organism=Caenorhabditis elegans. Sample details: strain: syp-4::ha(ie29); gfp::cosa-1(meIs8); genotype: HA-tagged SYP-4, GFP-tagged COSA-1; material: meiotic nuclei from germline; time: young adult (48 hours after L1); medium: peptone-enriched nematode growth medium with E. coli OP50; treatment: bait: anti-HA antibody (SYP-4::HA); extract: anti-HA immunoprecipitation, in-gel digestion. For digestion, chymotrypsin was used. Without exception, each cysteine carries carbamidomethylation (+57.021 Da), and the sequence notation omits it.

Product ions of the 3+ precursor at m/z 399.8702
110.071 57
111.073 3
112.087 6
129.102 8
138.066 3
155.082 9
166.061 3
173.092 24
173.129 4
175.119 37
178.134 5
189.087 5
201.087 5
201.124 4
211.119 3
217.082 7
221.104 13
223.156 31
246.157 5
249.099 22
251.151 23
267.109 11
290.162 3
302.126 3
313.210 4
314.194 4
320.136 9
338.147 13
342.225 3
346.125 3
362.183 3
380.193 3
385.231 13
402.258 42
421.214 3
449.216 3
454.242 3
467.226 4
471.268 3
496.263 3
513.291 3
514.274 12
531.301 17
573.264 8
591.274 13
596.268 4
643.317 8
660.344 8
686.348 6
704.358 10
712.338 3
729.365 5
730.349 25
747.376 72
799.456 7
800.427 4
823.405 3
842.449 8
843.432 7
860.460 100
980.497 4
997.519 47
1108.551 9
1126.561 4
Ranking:
- AEHLSEEARR: 0.99
Elemental formula: C48H80N18O18; Matched intensity: 84%; Bonds covered: 8 of 9; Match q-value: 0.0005; Taxon: Caenorhabditis elegans; Observed mass: 1196.589 Da; Specificity: one end was not made by the enzyme
Ion assignments: 175.119 (y1), 402.258 (y3), 531.301 (y4), 660.344 (y5), 747.376 (y6), 860.460 (y7), 997.519 (y8), 1126.561 (y9), 201.087 (b2), 338.147 (b3), 313.210 (y2-H2O), 314.194 (y2-NH3), 385.231 (y3-NH3), 513.291 (y4-H2O), 514.274 (y4-NH3), 643.317 (y5-NH3), 729.365 (y6-H2O), 730.349 (y6-NH3), 842.449 (y7-H2O), 843.432 (y7-NH3), 980.497 (y8-NH3), 1108.551 (y9-H2O), 320.136 (b3-H2O), 173.092 (a2), 173.129 (internal LS-CO), 189.087 (internal SE-CO), 201.124 (internal LS), 217.082 (internal SE), 223.156 (internal HL-CO), 249.099 (internal EH-H2O), 251.151 (internal HL), 267.109 (internal EH), 346.125 (internal SEE), 362.183 (internal EHL-H2O), 380.193 (internal EHL), 467.226 (internal EHLS), 110.071 (imm H), 112.087 (imm R-NH3), 111.073 (imm H M+1)